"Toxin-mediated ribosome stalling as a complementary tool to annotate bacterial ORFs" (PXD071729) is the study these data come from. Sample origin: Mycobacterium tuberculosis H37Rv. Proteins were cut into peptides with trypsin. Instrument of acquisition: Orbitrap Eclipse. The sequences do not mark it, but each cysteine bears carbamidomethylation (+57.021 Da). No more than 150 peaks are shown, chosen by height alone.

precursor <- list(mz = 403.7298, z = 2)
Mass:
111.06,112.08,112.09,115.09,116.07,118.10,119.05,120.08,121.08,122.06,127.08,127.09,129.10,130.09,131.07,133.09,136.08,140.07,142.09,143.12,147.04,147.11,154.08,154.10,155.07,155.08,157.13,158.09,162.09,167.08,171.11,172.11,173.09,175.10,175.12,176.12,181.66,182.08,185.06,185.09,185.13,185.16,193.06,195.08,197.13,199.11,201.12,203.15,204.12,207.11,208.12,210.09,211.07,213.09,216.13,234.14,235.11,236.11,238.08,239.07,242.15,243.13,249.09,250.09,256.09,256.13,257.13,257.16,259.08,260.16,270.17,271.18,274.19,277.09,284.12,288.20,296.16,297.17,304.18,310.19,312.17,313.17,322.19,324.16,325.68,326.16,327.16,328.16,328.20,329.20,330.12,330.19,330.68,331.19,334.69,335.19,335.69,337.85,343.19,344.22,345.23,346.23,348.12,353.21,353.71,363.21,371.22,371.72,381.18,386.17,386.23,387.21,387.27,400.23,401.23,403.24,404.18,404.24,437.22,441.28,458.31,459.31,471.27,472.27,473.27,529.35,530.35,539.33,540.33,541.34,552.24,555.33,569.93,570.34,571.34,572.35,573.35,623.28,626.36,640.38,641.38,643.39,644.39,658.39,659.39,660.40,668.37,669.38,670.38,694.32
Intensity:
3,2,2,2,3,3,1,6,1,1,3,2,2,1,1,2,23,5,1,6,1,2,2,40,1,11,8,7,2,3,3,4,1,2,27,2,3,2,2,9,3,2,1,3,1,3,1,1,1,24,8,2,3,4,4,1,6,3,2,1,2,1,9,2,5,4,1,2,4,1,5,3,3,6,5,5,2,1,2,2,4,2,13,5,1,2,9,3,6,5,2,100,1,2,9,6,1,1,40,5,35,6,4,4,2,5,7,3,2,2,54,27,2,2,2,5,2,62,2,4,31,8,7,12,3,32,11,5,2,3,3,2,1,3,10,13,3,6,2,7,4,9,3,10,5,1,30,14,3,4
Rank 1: YANALVR (99%)
Molecular formula: C36H59N11O10
Explained intensity: 17%
Backbone bonds with an ion: 6 of 6
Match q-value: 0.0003
From protein: N-acetylmuramoyl-L-alanine amidase Rv3717 (Rv3717, I6Y4D2)
Location: 222-228
Organism: Mycobacterium tuberculosis
Stretches of unproven order: none
Annotation:
- y4, 458.31
- y1, 175.12
- a2, 207.11
- imm. Y, 136.08
- y5, 572.35
- y6, 643.39
- y4 M+1, 459.31
- a2 M+1, 208.12
- y1-NH3, 158.09
- b2, 235.11
- y4-NH3, 441.28
- y6 M+1, 644.39
- y5 M+1, 573.35
- y2, 274.19
- y5-NH3, 555.33
- y6-NH3, 626.36
- y3, 387.27
- imm. R-NH3, 112.09
- y1 M+1, 176.12
- y2-NH3, 257.16
Looks chimeric with: M[+15.9949]EAIGIR (2+, m/z 403.22): b2 277.09, y2 288.20, y3 345.23, b3 348.12, y5 529.35, y6 658.39